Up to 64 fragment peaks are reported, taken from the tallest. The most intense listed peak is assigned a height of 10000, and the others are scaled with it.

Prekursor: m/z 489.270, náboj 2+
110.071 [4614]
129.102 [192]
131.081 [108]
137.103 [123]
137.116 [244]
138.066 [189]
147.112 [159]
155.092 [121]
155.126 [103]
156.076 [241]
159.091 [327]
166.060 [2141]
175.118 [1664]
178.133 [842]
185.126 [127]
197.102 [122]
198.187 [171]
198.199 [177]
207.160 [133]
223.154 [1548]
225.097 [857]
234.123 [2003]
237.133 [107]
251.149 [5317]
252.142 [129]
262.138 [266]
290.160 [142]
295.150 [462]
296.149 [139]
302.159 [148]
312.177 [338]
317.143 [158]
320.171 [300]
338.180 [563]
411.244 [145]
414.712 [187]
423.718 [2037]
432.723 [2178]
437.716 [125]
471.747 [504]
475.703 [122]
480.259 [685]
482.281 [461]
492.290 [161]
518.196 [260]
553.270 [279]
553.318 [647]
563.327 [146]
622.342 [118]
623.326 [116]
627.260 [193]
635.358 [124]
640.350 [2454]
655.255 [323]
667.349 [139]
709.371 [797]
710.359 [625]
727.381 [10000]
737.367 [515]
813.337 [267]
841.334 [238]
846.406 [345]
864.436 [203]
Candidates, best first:
* LHSSAAVHR (very likely, 90%)
Mods: none | Monoisotopic mass: 976.5203 Da | Matched intensity: 75% | Bonds covered: 8 of 8 | Protein: Chromobox protein homolog 6 (CBX6, O95503) | Location: 110-118 | Species: Homo sapiens | Stretches of unproven order: none
Fragment assignments:
110.071 [4614] (immonium H)
129.102 [192] (?)
131.081 [108] (?)
137.103 [123] (?)
137.116 [244] (?)
138.066 [189] (?)
147.112 [159] (?)
155.092 [121] (?)
155.126 [103] (?)
156.076 [241] (?)
159.091 [327] (?)
166.060 [2141] (?)
175.118 [1664] (y1)
178.133 [842] (?)
185.126 [127] (?)
197.102 [122] (HS-CO internal)
198.187 [171] (?)
198.199 [177] (?)
207.160 [133] (?)
223.154 [1548] (a2)
225.097 [857] (HS internal)
234.123 [2003] (?)
237.133 [107] (VH internal)
251.149 [5317] (b2)
252.142 [129] (?)
262.138 [266] (?)
290.160 [142] (?)
295.150 [462] (y2-NH3)
296.149 [139] (?)
302.159 [148] (?)
312.177 [338] (y2)
317.143 [158] (SSAA internal)
320.171 [300] (b3-H2O)
338.180 [563] (b3)
411.244 [145] (y3)
414.712 [187] (?)
423.718 [2037] (y8-H2O++)
432.723 [2178] (y8++)
437.716 [125] (?)
471.747 [504] (?)
475.703 [122] (?)
480.259 [685] (parent-H2O++)
482.281 [461] (y4)
492.290 [161] (?)
518.196 [260] (?)
553.270 [279] (?)
553.318 [647] (y5)
563.327 [146] (?)
622.342 [118] (y6-H2O)
623.326 [116] (y6-NH3)
627.260 [193] (?)
635.358 [124] (?)
640.350 [2454] (y6)
655.255 [323] (?)
667.349 [139] (?)
709.371 [797] (y7-H2O)
710.359 [625] (y7-NH3)
727.381 [10000] (y7)
737.367 [515] (?)
813.337 [267] (?)
841.334 [238] (?)
846.406 [345] (?)
864.436 [203] (y8)

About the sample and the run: Derived from Homo sapiens. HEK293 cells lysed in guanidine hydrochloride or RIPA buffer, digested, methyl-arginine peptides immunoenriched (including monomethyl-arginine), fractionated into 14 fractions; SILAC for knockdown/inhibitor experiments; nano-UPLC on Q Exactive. Proteins were cut into peptides with trypsin. Precursors were fragmented using HCD.